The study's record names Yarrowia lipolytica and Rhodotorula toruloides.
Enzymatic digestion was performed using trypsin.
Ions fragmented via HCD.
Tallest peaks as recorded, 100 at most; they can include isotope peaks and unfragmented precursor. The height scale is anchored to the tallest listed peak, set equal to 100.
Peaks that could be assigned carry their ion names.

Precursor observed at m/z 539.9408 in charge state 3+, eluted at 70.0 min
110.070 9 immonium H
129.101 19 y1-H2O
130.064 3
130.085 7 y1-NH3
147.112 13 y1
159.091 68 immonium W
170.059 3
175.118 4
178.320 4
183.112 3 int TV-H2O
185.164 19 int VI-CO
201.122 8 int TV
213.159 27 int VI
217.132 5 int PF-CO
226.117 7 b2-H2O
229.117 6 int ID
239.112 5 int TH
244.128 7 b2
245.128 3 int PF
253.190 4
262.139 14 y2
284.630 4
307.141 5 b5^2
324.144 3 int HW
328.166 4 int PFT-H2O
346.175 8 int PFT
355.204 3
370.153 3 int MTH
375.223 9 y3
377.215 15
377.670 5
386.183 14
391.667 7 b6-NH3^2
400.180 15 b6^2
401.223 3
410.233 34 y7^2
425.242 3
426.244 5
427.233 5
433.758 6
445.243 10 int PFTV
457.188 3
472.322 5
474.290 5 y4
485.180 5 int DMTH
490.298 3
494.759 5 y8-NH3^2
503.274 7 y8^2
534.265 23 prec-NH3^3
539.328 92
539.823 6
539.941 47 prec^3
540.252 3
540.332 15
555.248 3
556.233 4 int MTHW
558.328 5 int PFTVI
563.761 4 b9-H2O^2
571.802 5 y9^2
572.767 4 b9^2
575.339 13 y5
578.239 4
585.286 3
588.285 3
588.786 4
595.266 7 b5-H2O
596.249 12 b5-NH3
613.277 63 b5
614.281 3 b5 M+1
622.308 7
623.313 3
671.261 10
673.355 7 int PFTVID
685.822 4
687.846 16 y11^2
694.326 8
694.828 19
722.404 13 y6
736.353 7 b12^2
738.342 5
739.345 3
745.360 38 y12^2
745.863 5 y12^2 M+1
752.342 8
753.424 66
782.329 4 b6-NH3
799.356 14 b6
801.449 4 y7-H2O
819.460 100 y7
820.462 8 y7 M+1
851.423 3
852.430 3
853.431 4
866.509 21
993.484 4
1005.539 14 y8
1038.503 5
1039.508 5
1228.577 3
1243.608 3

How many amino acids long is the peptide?
13 residues long.

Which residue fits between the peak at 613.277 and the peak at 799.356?
Measured gap 186.079 versus residue mass 186.079: a match to tryptophan (W).

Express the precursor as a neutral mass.
1616.801 Da, where the mass equals 3 times (m/z − 1.00728).

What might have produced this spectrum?
* KDMTHWPFTVIDK, probability 0.99